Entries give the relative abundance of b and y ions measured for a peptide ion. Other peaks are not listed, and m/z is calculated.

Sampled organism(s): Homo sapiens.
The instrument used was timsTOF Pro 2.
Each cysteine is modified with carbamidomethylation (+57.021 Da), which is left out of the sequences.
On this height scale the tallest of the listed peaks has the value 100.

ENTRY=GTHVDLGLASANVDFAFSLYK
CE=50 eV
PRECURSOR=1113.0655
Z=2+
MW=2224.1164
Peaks
296.135 / 51 b3
310.176 / 42 y2
395.204 / 56 b4
423.260 / 42 y3
510.231 / 35 b5
510.292 / 14 y4
623.315 / 100 b6
657.361 / 54 y5
680.336 / 27 b7
728.398 / 38 y6
793.420 / 62 b8
864.457 / 56 b9
875.466 / 27 y7
951.489 / 6 b10
990.493 / 36 y8
1022.527 / 30 b11
1089.562 / 69 y9
1136.569 / 34 b12
1203.604 / 37 y10
1235.638 / 25 b13
1274.642 / 5 y11
1350.665 / 23 b14
1361.674 / 23 y12
1432.711 / 40 y13
1602.816 / 21 y15

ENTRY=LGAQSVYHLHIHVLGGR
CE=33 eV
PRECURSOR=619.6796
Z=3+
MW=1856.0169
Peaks
402.246 / 15 y4
428.719 / 30 b8²⁺
444.762 / 22 y8²⁺
457.241 / 28 b5
501.304 / 33 y9²⁺
501.314 / 33 y5
553.791 / 25 b10²⁺
556.309 / 18 b6
569.833 / 40 y10²⁺
638.373 / 45 y6
651.365 / 57 y11²⁺
678.862 / 37 b12²⁺
700.899 / 60 y12²⁺
719.372 / 11 b7
728.396 / 26 b13²⁺
744.415 / 100 y13²⁺
751.457 / 52 y7
808.444 / 25 y14²⁺
813.449 / 29 b15²⁺
843.963 / 38 y15²⁺
856.431 / 33 b8
872.474 / 87 y16²⁺
888.516 / 75 y8
969.515 / 19 b9
1001.600 / 32 y9
1106.574 / 14 b10
1138.659 / 14 y10
1219.658 / 23 b11
1301.723 / 21 y11

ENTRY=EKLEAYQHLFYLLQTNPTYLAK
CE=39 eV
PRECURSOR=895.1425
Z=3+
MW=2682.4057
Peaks
331.234 / 23 y3
371.229 / 15 b3
454.248 / 29 y8²⁺
494.297 / 20 y4
500.248 / 26 b8²⁺
500.271 / 21 b4
518.277 / 20 y9²⁺
556.790 / 19 b9²⁺
571.309 / 18 b5
574.819 / 43 y10²⁺
595.345 / 19 y5
630.325 / 30 b10²⁺
631.361 / 6 y11²⁺
692.398 / 37 y6
711.856 / 42 b11²⁺
734.372 / 29 b6
768.398 / 64 b12²⁺
786.427 / 23 y13²⁺
806.441 / 37 y7
824.940 / 58 b13²⁺
842.969 / 20 y14²⁺
862.430 / 19 b7
888.970 / 47 b14²⁺
907.488 / 100 y8
911.499 / 14 y15²⁺
939.493 / 27 b15²⁺
975.528 / 11 y16²⁺
996.515 / 14 b16²⁺
999.489 / 14 b8
1035.547 / 30 y9
1057.059 / 15 y17²⁺
1092.578 / 14 y18²⁺
1112.573 / 16 b9
1148.631 / 21 y10
1157.099 / 10 y19²⁺
1177.097 / 15 b19²⁺
1213.641 / 21 y20²⁺
1259.642 / 18 b10
1261.715 / 5 y11
1269.157 / 25 b21²⁺
1424.778 / 20 y12
1571.847 / 12 y13
1648.873 / 12 b13

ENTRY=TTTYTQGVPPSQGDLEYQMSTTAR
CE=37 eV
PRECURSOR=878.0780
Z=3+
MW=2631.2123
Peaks
175.119 / 6 y1
467.214 / 100 b4
666.324 / 36 y6
696.320 / 36 b6
753.341 / 54 b7
794.383 / 38 y7
842.386 / 81 y15²⁺
852.410 / 34 b8
890.912 / 60 y16²⁺
949.463 / 42 b9
957.446 / 43 y8
1086.488 / 46 y9
1215.566 / 27 y22²⁺
1261.606 / 29 b12

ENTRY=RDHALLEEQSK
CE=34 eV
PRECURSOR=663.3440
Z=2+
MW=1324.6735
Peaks
362.203 / 44 y3
409.194 / 54 b3
480.231 / 39 b4
491.246 / 44 y4
593.315 / 40 b5
620.289 / 44 y5
706.399 / 47 b6
733.373 / 100 y6
835.442 / 16 b7
964.485 / 36 b8
1054.553 / 58 y9
1092.543 / 40 b9
1169.580 / 7 y10